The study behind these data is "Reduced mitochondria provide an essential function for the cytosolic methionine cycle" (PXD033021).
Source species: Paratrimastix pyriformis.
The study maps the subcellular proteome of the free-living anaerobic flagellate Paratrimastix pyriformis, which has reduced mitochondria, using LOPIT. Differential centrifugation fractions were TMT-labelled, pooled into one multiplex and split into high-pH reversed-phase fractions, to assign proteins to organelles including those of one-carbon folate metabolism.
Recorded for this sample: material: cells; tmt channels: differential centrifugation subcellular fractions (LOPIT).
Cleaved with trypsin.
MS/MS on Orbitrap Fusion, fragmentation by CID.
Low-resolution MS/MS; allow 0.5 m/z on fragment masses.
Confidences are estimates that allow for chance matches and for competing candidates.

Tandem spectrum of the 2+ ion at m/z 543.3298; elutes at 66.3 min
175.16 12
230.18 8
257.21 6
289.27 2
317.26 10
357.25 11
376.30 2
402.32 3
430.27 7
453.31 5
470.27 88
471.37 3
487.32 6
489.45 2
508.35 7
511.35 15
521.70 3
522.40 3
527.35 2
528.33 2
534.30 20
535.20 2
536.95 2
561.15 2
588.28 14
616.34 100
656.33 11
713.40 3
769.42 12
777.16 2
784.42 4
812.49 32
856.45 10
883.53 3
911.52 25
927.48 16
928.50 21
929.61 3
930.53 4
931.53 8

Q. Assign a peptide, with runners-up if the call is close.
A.
1. (tmt)-SLGEPVVR (prob. 99%)

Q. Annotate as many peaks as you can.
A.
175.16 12 y1
230.18 8 n/a
257.21 6 y2-NH3
289.27 2 a1
317.26 10 b1
357.25 11 n/a
376.30 2 n/a
402.32 3 a2
430.27 7 b2
453.31 5 y4-NH3
470.27 88 y4
471.37 3 y4 M+1
487.32 6 b3
489.45 2 n/a
508.35 7 n/a
511.35 15 n/a
521.70 3 n/a
522.40 3 n/a
527.35 2 n/a
528.33 2 n/a
534.30 20 parent-H2O(2+)
535.20 2 n/a
536.95 2 n/a
561.15 2 n/a
588.28 14 a4
616.34 100 b4
656.33 11 y6
713.40 3 b5
769.42 12 y7
777.16 2 n/a
784.42 4 a6
812.49 32 b6
856.45 10 n/a
883.53 3 a7
911.52 25 b7
927.48 16 n/a
928.50 21 n/a
929.61 3 n/a
930.53 4 n/a
931.53 8 n/a

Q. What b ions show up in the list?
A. b1, b2, b3, b4, b5, b6 and b7.